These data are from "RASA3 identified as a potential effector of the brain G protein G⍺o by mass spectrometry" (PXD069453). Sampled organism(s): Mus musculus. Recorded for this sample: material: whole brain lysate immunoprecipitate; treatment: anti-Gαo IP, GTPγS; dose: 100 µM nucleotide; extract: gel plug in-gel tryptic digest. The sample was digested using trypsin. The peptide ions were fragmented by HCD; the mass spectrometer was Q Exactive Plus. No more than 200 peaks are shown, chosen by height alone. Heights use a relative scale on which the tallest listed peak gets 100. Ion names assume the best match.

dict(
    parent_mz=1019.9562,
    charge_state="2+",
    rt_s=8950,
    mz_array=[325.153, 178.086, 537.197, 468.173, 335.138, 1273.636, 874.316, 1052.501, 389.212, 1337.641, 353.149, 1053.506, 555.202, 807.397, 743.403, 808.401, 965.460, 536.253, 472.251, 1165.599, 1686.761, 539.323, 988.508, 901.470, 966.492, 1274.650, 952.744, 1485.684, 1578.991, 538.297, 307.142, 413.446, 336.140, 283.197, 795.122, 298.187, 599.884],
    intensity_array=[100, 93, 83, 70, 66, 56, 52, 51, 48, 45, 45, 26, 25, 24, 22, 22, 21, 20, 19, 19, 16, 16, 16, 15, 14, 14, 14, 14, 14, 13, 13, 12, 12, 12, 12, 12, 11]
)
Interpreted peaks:
y4+: 389.212
y5+: 536.253
y8+: 807.397
y10+: 965.460
y11+: 1052.501
y12+: 1165.599
y14+: 1337.641
y17+: 1686.761
b2+: 353.149
b3+: 468.173
b4+: 555.202
b7+: 874.316
y5-CH4SO+: 472.251
y8-CH4SO+: 743.403
y10-CH4SO+: 901.470
y11-CH4SO+: 988.508
y14-CH4SO+: 1273.636
b2-H2O+: 335.138
b4-H2O+: 537.197
a1+: 178.086
a2+: 325.153
b2-H2O+ M+1: 336.140
y8+ M+1: 808.401
y11+ M+1: 1053.506
y14-CH4SO+ M+1: 1274.650
Candidate: (+42.01)-YFDSFGDLSSASAIM(+15.99)GNAK [good, 85%]; else anything else [speculative, 15%]
Share of listed intensity explained: 86%
Order taken from the database: Y1-F2, G6-D7, S10-A11, S12-I14, G16-K19